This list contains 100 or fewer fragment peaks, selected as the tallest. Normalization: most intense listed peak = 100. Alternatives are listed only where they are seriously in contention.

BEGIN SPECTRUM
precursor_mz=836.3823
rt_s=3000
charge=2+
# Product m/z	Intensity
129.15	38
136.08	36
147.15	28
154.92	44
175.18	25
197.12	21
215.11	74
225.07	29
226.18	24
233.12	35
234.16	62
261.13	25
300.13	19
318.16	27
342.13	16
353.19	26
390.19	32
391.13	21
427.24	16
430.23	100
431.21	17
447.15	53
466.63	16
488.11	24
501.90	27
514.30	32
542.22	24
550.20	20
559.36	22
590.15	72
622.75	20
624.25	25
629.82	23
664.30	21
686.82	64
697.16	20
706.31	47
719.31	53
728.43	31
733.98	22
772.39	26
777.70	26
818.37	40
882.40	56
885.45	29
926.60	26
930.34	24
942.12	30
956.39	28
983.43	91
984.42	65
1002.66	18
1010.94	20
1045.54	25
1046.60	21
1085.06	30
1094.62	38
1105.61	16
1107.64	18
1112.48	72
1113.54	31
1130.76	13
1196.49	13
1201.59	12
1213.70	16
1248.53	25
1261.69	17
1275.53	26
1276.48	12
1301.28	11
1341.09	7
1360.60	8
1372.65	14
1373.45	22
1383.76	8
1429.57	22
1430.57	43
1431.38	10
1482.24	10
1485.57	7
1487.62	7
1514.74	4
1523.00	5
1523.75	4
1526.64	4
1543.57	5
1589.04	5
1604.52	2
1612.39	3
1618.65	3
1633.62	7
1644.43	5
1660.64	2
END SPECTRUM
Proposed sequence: ELGPYETYEGCPVSK (very strong, 99%)
Modified residues: none; Formula: C74H110N16O26S; Matched intensity: 42%; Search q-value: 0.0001; Order not fixed by the main ion series: E1-L2, G10-C11, P12-V13
Marked peaks:
| m/z | ion |
|---|---|
| 430.23 | y4+ |
| 983.43 | y9+ |
| 215.11 | a2+ |
| 1112.48 | y10+ |
| 590.15 | y6+ |
| 984.42 | y9+ isotope |
| 686.82 | y12++ |
| 234.16 | y2+ |
| 882.40 | y8+ |
| 719.31 | y7+ |
| 129.15 | y1-H2O+ |
| 136.08 | imm(Y) |
| 1113.54 | y10+ isotope |
| 225.07 | b2-H2O+ |
| 147.15 | y1+ |
| 1275.53 | y11+ |
| 542.22 | b5-H2O+ |
| 1429.57 | y13+ |
| 300.13 | b3+ |
| 431.21 | y4+ isotope |
| 1372.65 | y12+ |
| 1276.48 | y11+ isotope |

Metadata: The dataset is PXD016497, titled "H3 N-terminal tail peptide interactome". Sample from Xenopus laevis. Protein digestion was performed with trypsin. The instrument was Orbitrap Fusion, and the fragmentation method was HCD. The fragment scans are low resolution (about ±0.5 m/z).